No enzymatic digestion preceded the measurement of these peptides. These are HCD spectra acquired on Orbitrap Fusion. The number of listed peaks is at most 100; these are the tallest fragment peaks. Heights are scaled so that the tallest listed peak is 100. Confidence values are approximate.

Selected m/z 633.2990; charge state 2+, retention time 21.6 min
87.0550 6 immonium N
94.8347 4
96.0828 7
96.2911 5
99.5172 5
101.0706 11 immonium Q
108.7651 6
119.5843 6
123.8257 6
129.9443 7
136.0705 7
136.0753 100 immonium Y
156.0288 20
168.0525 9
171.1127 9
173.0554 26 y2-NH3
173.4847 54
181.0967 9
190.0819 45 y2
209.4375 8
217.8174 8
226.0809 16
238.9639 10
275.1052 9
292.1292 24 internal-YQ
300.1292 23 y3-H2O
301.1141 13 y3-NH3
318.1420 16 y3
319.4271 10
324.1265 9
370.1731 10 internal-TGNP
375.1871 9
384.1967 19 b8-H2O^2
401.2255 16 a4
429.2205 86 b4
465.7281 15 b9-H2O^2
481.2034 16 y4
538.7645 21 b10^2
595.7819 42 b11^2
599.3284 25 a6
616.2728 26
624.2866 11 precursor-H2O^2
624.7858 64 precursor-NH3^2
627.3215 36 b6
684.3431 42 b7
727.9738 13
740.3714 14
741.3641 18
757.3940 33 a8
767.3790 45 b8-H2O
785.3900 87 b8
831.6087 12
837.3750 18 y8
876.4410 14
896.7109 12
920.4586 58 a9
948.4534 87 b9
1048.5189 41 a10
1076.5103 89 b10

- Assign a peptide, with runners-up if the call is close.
  #1 RTGNPTGTYQNG (confidence 0.99)

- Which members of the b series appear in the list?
  b4, b6, b7, b8, b9, b10 and b11.

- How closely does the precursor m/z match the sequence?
  +3.0 ppm, based on a calculated m/z of 633.2971.

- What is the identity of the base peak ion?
  At m/z 136.0753 the ion is immonium Y, which denotes the immonium ion of tyrosine.